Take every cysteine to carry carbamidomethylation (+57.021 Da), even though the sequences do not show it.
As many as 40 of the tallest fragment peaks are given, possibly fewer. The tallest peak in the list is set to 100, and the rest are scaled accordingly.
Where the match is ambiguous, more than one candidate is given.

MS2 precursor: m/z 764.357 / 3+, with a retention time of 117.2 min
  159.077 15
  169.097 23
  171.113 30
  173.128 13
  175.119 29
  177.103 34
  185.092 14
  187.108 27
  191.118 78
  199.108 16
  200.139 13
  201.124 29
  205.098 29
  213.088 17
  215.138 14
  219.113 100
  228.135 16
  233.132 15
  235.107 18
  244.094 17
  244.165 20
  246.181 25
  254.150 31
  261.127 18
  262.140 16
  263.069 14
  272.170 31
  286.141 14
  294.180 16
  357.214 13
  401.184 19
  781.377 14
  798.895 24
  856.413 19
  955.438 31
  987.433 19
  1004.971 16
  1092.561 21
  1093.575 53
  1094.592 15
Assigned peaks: 246.181 y2; 244.165 y4^2+; 798.895 y12^2+; 856.413 y13^2+; 987.433 y15^2+; 219.113 b2; 357.214 y3-17; 955.438 y15-64^2+; 191.118 a2; 286.141 AVD internal
Sequence: FAVDM(+15.99)DCYQFRPEEIQVK
Confidence: 0.90
Monoisotopic mass: 2290.0398 Da | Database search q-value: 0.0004 | Protein: SHSP domain-containing protein (hsp-43, B0M0L8) | Organism: Caenorhabditis elegans | Neutral mass: 2290.049 Da | Order taken from the database: F1-A2, D4-M5, C7-E14, I15-Q16, V17-K18

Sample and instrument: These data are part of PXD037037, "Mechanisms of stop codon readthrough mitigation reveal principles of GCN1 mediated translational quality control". The study's record names Caenorhabditis elegans and Homo sapiens. Proteins were subjected to digestion with trypsin. Fragmentation was carried out by HCD, with Q Exactive HF as the instrument.